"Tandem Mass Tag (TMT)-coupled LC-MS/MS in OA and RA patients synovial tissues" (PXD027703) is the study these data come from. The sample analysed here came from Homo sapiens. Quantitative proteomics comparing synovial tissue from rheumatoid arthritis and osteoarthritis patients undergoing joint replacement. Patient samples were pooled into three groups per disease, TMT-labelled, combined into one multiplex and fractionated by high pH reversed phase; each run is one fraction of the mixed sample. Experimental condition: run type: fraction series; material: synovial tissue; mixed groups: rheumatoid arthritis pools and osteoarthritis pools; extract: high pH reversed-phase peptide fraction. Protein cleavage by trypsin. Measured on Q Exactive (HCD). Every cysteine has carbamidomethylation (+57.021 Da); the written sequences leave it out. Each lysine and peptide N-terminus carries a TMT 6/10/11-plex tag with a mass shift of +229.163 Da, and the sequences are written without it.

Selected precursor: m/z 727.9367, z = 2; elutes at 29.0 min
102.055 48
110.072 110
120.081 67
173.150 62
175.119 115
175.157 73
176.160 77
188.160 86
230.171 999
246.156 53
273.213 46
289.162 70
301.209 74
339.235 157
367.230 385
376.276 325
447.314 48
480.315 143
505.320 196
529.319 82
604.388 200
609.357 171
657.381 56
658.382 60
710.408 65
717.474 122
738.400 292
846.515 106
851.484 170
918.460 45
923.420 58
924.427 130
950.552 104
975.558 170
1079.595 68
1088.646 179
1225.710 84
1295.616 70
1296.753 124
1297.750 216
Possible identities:
1) HLEEIVEK (confidence 99%)
PTMs: only the fixed ones
Formula: C60[13C]8H113N13[15N]2O19
Intensity explained: 70%
Protein match: Ribosome-binding protein 1 (RRBP1, Q9P2E9)
Species: Homo sapiens
Assigned peaks: 102.055 -> E immonium, 110.072 -> H immonium, 230.171 -> whole tag, 339.235 -> a1, 367.230 -> b1, 376.276 -> y1, 480.315 -> b2, 505.320 -> y2, 604.388 -> y3, 609.357 -> b3, 710.408 -> a4, 717.474 -> y4, 738.400 -> b4, 846.515 -> y5, 851.484 -> b5, 950.552 -> b6, 975.558 -> y6, 1079.595 -> b7, 1088.646 -> y7